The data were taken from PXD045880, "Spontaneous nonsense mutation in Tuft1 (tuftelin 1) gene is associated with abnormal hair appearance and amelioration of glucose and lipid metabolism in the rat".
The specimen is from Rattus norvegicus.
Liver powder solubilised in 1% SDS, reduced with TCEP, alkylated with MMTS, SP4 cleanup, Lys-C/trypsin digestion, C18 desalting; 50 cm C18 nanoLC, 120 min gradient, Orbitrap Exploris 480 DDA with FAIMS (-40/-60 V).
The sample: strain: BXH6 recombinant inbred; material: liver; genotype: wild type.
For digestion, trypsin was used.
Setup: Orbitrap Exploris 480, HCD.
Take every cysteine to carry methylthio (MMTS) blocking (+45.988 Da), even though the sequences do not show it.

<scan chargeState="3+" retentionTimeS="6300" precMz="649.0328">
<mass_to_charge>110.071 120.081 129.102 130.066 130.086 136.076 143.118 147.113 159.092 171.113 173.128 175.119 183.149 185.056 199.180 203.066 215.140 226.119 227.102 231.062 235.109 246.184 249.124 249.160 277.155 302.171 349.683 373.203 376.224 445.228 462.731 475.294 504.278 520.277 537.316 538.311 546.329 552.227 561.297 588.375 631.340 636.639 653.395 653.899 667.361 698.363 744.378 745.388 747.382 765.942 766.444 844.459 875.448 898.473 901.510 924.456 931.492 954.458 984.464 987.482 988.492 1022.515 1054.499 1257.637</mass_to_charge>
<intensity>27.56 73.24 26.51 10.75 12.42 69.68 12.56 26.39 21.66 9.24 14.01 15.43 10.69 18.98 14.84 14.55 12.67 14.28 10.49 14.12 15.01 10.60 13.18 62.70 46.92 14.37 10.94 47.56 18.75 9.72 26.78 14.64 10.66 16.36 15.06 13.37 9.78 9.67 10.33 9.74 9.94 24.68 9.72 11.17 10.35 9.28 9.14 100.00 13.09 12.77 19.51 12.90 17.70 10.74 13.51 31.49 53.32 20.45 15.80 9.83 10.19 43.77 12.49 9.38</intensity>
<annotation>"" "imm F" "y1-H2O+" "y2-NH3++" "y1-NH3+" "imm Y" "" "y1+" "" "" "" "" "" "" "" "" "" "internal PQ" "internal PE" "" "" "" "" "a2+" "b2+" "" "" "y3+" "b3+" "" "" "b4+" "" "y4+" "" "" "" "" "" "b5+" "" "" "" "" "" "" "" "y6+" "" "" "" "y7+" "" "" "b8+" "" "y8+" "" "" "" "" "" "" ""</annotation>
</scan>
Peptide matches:
1. IYVVLAQNISVPQFPEK [firm]
Mods: none
Calculated monoisotopic mass: 1944.0720 Da
Matched intensity: 49%
Bonds covered: 11 of 16
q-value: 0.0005
Source protein: Phosphatidylcholine transfer protein (Pctp, P53809)
Residues: 130-146
Taxon: Rattus norvegicus
Measured neutral mass: 1944.077 Da